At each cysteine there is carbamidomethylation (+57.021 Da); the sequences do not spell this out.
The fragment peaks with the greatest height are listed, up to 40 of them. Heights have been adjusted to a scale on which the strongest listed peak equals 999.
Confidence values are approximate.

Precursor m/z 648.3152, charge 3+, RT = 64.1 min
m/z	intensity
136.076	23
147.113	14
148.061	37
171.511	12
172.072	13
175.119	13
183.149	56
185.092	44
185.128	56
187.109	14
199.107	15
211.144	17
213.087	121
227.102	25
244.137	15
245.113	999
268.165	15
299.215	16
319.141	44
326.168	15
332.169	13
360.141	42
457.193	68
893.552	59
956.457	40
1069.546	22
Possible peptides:
- LGPIDGHHEIFNGVPDPE: 90%
Bonds covered: 7 of 17
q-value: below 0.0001
Peak labels:
245.113  y2
213.087  internal PD
457.193  y4
183.149  internal PI-28
185.092  internal PD-28
319.141  internal FNG
360.141  y3
956.457  b9
148.061  y1
227.102  y2-18
1069.546  b10
211.144  internal PI
268.165  b3
172.072  internal NG

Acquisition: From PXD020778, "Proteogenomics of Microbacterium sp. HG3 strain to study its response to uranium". The sample comes from Microbacterium sp. Sample conditions: strain: HG3. Protein digestion was performed with trypsin. Acquired on Q Exactive HF.